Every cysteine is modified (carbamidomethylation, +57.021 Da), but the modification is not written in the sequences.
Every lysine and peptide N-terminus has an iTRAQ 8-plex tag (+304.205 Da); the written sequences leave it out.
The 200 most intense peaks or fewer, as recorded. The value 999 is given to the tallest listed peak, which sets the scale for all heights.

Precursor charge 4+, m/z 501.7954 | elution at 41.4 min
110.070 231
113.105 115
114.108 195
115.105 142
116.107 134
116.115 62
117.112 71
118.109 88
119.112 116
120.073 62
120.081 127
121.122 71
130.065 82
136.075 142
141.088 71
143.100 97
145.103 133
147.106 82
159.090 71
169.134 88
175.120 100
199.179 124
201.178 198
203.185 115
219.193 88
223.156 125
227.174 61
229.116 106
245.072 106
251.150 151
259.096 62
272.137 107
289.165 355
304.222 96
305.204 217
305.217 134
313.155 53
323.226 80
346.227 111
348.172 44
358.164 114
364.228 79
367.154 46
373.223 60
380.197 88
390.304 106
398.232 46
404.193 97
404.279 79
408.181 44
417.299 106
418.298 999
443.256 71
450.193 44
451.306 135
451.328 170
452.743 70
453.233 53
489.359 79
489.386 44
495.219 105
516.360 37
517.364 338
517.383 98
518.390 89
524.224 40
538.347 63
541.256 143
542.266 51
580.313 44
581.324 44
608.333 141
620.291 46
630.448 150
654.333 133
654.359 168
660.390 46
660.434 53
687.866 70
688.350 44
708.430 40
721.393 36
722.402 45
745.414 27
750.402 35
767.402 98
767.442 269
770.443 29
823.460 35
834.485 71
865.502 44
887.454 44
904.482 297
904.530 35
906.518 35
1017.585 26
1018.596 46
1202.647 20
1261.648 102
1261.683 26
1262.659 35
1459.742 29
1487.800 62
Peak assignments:
418.298,b1
289.165,y2
517.364,b2
904.482,y7
110.070,immonium H
114.108,tag reporter
630.448,b3
541.256,y4
115.105,tag reporter
116.107,tag reporter
305.217,intact tag
654.333,y5
119.112,tag reporter
113.105,tag reporter
358.164,int IDE
272.137,y2-NH3
390.304,a1
1261.648,y10
175.120,y1
767.402,y6
404.193,y3
118.109,tag reporter
380.197,int EIH
117.112,tag reporter
121.122,tag reporter
687.866,y11²⁺
452.743,y7²⁺
116.115,tag reporter
1487.800,y12
887.454,y7-NH3
524.224,y4-NH3
1262.659,y10 13C
750.402,y6-NH3
906.518,b13-H2O²⁺
Possible identities:
1) LVIIDEIHLLHDNR - 99%
Modified residues: only the fixed ones
Precursor error: +2.7 ppm
Intensity explained: 47%
Backbone bonds with an ion: 11 of 13
Observed mass: 2003.152 Da

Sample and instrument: The sample under study is from Arachis hypogaea. Recorded for this sample: run type: fraction series; material: shell; extract: high-pH reversed-phase peptide fraction; itraq channels: mixed treatment conditions. Peptides were produced with trypsin as the protease. What were the spectra measured on? TripleTOF 5600.